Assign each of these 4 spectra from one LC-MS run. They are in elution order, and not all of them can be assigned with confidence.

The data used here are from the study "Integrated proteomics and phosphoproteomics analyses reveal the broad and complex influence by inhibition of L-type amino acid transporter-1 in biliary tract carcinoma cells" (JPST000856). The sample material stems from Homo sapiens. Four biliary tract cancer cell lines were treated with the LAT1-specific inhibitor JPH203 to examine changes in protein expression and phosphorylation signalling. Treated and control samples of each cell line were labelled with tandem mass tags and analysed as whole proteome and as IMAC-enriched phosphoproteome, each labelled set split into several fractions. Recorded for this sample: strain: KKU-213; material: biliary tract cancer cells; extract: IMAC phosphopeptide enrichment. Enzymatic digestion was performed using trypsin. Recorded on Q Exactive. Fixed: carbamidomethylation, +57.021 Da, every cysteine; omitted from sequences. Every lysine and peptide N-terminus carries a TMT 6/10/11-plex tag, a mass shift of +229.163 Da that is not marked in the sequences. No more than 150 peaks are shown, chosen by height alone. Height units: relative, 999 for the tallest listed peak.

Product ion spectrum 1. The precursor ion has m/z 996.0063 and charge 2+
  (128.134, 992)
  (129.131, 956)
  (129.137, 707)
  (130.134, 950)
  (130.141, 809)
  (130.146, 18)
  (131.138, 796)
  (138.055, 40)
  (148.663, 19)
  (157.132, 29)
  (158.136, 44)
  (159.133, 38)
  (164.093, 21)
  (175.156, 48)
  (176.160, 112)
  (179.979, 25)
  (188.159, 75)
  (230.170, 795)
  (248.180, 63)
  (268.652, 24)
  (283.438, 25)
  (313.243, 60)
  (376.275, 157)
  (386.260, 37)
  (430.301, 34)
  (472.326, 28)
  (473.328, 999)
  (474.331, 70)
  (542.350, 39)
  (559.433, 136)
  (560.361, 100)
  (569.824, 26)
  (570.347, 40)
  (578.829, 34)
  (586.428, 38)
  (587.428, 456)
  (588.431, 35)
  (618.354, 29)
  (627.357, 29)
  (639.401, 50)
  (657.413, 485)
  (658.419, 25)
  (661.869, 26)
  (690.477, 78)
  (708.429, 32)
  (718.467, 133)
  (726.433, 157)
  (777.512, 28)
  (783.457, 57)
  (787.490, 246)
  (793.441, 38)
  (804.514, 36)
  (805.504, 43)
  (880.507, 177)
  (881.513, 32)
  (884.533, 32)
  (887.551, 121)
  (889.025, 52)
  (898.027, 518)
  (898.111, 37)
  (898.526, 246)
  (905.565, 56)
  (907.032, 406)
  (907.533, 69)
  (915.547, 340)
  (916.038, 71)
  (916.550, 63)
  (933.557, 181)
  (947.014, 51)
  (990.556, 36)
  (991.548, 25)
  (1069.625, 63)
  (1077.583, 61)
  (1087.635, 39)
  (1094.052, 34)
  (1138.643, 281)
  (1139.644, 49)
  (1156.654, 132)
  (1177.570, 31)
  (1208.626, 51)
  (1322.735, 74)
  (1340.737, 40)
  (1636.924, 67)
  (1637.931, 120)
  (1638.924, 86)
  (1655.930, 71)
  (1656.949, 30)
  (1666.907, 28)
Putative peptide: KMS[Phospho]QPGS[Phospho]PSPK
Reliability: 65%
Runners-up: KMS[Phospho]QPGSPS[Phospho]PK (30%)
Measured neutral mass: 1989.998 Da
Marked peaks under the best match: 128.134: tag reporter | 129.131: tag reporter | 129.137: tag reporter | 130.134: tag reporter | 130.141: tag reporter | 130.146: tag reporter | 131.138: tag reporter | 230.170: cleaved tag | 376.275: y1+ | 473.328: y2+ | 474.331: y2+ 13C | 542.350: y3-H2O+ | 559.433: a1+ | 560.361: y3+ | 587.428: b1+ | 588.431: b1+ 13C | 639.401: y4-H2O+ | 657.413: y4+ | 658.419: y4+ 13C | 690.477: a2+ | 718.467: b2+ | 726.433: y5-H3PO4+ | 783.457: y6-H3PO4+ | 787.490: b3-H3PO4+ | 880.507: y7-H3PO4+ | 881.513: y7-H3PO4+ 13C | 915.547: b4-H3PO4+ | 916.550: b4-H3PO4+ 13C | 947.014: prec-H3PO4++ | 1069.625: b6-H3PO4+

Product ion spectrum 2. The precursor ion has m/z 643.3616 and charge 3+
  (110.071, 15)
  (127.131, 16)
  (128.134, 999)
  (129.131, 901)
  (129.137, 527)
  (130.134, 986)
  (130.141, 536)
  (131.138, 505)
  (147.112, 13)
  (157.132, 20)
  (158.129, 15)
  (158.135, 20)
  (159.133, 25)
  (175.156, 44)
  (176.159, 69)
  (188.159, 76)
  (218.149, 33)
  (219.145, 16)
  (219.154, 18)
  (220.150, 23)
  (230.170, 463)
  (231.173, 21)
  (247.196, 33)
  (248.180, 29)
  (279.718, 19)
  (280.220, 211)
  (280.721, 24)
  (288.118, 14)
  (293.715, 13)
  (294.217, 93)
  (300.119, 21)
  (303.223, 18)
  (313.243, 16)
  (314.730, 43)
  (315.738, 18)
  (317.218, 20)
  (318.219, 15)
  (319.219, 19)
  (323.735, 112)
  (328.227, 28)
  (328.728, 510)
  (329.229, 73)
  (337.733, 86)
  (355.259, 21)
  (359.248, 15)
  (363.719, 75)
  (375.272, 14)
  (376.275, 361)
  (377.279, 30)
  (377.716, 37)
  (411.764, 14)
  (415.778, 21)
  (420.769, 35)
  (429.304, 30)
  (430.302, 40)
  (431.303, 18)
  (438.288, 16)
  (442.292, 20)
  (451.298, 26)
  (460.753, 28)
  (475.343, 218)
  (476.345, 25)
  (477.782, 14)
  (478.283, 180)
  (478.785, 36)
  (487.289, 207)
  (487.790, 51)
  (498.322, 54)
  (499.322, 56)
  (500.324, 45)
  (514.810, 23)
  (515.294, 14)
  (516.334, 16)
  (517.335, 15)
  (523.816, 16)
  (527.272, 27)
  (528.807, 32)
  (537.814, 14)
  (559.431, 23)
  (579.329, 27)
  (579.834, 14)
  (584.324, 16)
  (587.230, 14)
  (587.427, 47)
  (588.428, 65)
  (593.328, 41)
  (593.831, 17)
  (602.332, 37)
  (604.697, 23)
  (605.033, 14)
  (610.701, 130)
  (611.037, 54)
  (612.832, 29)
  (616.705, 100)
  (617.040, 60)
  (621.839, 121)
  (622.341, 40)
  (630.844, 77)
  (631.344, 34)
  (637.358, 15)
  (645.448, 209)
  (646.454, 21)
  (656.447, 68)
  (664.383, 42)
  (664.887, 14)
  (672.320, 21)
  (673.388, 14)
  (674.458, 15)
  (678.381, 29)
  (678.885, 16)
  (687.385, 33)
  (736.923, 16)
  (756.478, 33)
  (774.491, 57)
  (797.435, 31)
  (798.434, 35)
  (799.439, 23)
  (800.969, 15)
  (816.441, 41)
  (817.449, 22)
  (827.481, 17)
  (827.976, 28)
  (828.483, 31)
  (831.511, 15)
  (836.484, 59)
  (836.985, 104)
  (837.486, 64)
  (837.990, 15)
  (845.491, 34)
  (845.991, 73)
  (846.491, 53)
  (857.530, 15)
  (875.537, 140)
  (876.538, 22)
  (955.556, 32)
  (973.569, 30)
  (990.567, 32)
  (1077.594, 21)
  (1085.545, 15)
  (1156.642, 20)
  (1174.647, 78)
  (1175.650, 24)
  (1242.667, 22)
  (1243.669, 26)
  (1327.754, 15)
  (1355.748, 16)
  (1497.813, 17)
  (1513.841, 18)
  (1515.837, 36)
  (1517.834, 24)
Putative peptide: KS[Phospho]PSDTEGLVK
Reliability: 99%
Backbone bonds with an ion: 10 of 10
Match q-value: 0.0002
Measured neutral mass: 1927.063 Da
Order taken from the database: none
Marked peaks: 127.131: tag reporter | 128.134: tag reporter | 129.131: tag reporter | 129.137: tag reporter | 130.134: tag reporter | 130.141: tag reporter | 131.138: tag reporter | 230.170: cleaved tag | 231.173: cleaved tag 13C | 288.118: TEG internal | 294.217: b1++ | 300.119: PSD internal | 328.728: b2-H3PO4++ | 329.229: b2-H3PO4++ 13C | 359.248: y1-NH3+ | 376.275: y1+ | 377.279: y1+ 13C | 377.716: b2++ | 420.769: b4-H3PO4++ | 460.753: b4-H2O++ | 475.343: y2+ | 476.345: y2+ 13C | 478.283: b5-H3PO4++ | 478.785: b5-H3PO4++ 13C | 527.272: b5++ | 528.807: b6-H3PO4++ | 559.431: a1+ | 587.230: PSDTEG internal | 587.427: b1+ | 588.428: y3+ | 593.328: b7-H3PO4++ | 593.831: b7-H3PO4++ 13C | 610.701: prec-H3PO4+++ | 611.037: prec-H3PO4+++ 13C | 621.839: b8-H3PO4++ | 622.341: b8-H3PO4++ 13C | 637.358: prec-H2O+++ | 645.448: y4+ | 646.454: y4+ 13C | 656.447: b2-H3PO4+ | 678.381: b9-H3PO4++ | 678.885: b9-H3PO4++ 13C | 756.478: y5-H2O+ | 774.491: y5+ | 857.530: y6-H2O+ | 875.537: y6+ | 876.538: y6+ 13C | 955.556: b5-H3PO4+ | 990.567: y7+ | 1077.594: y8+ | 1156.642: y9-H2O+ | 1174.647: y9+ | 1175.650: y9+ 13C | 1242.667: b8-H3PO4+ | 1243.669: y10-H3PO4+ | 1355.748: b9-H3PO4+

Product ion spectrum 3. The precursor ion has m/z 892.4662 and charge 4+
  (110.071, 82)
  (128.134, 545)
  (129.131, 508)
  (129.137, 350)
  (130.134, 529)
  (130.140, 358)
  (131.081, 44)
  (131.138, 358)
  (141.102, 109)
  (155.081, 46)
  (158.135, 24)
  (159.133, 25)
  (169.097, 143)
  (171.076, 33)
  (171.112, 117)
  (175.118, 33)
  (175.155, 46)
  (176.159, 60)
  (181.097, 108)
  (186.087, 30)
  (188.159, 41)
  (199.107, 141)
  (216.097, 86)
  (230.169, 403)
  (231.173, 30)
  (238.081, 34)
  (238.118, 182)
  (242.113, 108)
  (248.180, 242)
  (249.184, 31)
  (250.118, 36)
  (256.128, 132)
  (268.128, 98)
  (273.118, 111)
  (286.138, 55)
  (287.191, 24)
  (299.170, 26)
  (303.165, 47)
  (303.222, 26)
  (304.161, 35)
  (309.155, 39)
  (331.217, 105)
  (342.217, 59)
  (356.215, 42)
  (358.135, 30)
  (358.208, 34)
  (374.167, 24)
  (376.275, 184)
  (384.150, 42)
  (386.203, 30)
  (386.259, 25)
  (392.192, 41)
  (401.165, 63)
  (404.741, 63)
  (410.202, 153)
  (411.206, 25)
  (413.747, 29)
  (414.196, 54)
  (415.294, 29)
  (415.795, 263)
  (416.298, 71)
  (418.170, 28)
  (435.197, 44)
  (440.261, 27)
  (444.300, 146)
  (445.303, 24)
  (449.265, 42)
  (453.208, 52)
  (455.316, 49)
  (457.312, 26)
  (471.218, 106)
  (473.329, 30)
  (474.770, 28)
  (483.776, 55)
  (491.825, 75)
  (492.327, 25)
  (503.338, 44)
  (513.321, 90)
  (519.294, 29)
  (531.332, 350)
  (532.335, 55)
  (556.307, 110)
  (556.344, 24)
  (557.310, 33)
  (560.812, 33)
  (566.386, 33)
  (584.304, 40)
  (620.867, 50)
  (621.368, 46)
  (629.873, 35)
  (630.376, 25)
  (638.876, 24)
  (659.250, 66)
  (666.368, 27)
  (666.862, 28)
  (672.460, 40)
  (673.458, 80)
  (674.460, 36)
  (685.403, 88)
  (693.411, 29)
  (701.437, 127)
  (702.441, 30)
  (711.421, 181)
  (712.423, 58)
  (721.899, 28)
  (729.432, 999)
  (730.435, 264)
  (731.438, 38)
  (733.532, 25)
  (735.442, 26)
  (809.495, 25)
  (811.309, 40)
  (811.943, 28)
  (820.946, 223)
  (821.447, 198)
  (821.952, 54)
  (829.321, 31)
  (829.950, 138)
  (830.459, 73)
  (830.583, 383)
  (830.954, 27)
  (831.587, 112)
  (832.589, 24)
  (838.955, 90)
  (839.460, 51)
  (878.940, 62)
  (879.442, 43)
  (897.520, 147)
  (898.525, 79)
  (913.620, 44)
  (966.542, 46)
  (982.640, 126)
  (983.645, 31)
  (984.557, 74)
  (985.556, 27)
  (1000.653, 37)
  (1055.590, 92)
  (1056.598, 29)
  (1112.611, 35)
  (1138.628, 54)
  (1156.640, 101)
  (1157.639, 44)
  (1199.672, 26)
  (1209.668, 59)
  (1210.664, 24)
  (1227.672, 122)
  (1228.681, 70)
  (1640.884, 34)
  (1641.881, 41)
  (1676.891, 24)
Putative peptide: TLSPTPASATAPTSQGIPTSDEEST[Phospho]PKK
Reliability: 80%
Runners-up: TLSPTPASATAPTSQGIPTS[Phospho]DEESTPKK (5%); TLSPTPASATAPTSQGIPT[Phospho]SDEESTPKK (5%)
Measured neutral mass: 3565.836 Da
Marked peaks under the best match: 128.134: tag reporter | 129.131: tag reporter | 129.137: tag reporter | 130.134: tag reporter | 130.140: tag reporter | 131.138: tag reporter | 141.102: PA-CO internal | 169.097: PA internal | 171.112: GI internal | 181.097: PT-H2O internal | 186.087: QG internal | 199.107: PT internal | 216.097: SQ internal | 230.169: cleaved tag | 231.173: cleaved tag 13C | 238.118: PAS-H2O internal | 256.128: PAS internal | 268.128: SPT-H2O internal | 273.118: SQG internal | 286.138: SPT internal | 299.170: QGI internal | 303.222: a1+ | 331.217: b1+ | 374.167: TSQG internal | 376.275: y1+ | 386.203: SQGI internal | 401.165: PTSD internal | 414.196: PTSQ internal | 415.795: y3++ | 416.298: y3++ 13C | 444.300: b2+ | 445.303: b2+ 13C | 455.316: PK internal | 457.312: y4-H3PO4++ | 471.218: PTSQG internal | 503.338: a3+ | 513.321: b3-H2O+ | 531.332: b3+ | 532.335: b3+ 13C | 584.304: PTSQGI internal | 629.873: y7-H3PO4++ | 630.376: y7-H3PO4++ 13C | 659.250: PTSDEE internal | 701.437: a5+ | 702.441: a5+ 13C | 711.421: b5-H2O+ | 712.423: b5-H2O+ 13C | 729.432: b5+ | 730.435: b5+ 13C | 731.438: b5+ 13C2 | 733.532: y2+ | 829.950: y11-H3PO4++ | 830.459: y11-H3PO4++ 13C | 830.583: y3+ | 830.954: y11-H3PO4++ 13C2 | 831.587: y3+ 13C | 832.589: y3+ 13C2 | 878.940: y11++ | 879.442: y11++ 13C | 897.520: b7+ | 898.525: b7+ 13C | 913.620: y4-H3PO4+ | 966.542: b8-H2O+ | 984.557: b8+ | 985.556: b8+ 13C | 1000.653: y5-H3PO4+ | 1055.590: b9+ | 1056.598: b9+ 13C | 1138.628: b10-H2O+ | 1156.640: b10+ | 1157.639: b10+ 13C | 1199.672: a11+ | 1209.668: b11-H2O+ | 1210.664: b11-H2O+ 13C | 1227.672: b11+ | 1228.681: b11+ 13C

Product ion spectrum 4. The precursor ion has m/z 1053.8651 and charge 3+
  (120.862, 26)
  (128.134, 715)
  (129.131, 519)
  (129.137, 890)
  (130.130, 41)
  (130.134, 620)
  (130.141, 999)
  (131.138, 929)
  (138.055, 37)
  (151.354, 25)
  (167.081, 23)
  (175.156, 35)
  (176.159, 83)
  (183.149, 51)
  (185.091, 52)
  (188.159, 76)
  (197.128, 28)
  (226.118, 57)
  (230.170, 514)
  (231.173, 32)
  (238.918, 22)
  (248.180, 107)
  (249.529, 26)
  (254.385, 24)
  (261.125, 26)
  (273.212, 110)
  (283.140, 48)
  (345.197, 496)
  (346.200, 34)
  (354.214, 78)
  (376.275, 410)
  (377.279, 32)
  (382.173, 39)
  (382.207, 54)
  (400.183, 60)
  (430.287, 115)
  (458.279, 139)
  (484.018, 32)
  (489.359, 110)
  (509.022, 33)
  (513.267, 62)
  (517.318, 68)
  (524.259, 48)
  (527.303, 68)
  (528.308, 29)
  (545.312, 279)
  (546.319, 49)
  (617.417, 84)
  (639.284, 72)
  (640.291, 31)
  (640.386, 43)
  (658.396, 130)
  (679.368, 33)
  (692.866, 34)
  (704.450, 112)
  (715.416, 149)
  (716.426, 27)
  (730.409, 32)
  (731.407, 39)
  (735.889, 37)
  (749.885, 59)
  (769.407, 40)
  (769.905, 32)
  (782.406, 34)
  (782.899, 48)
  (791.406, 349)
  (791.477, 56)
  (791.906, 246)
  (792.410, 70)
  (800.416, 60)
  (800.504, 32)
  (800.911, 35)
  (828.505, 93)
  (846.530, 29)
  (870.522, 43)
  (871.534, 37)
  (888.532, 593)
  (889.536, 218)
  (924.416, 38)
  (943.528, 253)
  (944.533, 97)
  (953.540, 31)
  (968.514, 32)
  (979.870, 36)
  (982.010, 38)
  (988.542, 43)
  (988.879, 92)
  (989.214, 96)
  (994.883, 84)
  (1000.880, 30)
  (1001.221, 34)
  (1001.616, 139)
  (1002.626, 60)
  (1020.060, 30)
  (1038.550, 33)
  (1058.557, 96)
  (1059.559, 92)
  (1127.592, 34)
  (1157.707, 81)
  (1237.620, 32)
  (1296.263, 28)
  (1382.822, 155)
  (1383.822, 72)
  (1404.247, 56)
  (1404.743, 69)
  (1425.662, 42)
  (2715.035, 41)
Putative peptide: DLSLGLDDSRT[Phospho]NT[Phospho]PQGVLPSSQLK
Reliability: 55%
Runners-up: DLSLGLDDS[Phospho]RTNT[Phospho]PQGVLPSSQLK (45%)
Measured neutral mass: 3158.573 Da
Marked peaks under the best match: 128.134: tag reporter | 129.131: tag reporter | 129.137: tag reporter | 130.130: tag reporter | 130.134: tag reporter | 130.141: tag reporter | 131.138: tag reporter | 167.081: PS-H2O internal | 185.091: PS internal | 226.118: PQ internal | 230.170: cleaved tag | 231.173: cleaved tag 13C | 283.140: PQG internal | 345.197: b1+ | 346.200: b1+ 13C | 376.275: y1+ | 377.279: y1+ 13C | 382.207: PQGV internal | 400.183: PSSQ internal | 430.287: a2+ | 458.279: b2+ | 489.359: y2+ | 513.267: PSSQL internal | 517.318: a3+ | 527.303: b3-H2O+ | 528.308: b3-H2O+ 13C | 545.312: b3+ | 546.319: b3+ 13C | 617.417: y3+ | 640.386: b4-H2O+ | 658.396: b4+ | 692.866: b11-H3PO4++ | 704.450: y4+ | 715.416: b5+ | 716.426: b5+ 13C | 749.885: b12-H3PO4++ | 791.477: y5+ | 800.504: a6+ | 828.505: b6+ | 870.522: y6-H2O+ | 888.532: y6+ | 889.536: y6+ 13C | 943.528: b7+ | 944.533: b7+ 13C | 1001.616: y7+ | 1002.626: y7+ 13C | 1058.557: b8+ | 1059.559: b8+ 13C | 1157.707: y9+ | 1382.822: y11+ | 1383.822: y11+ 13C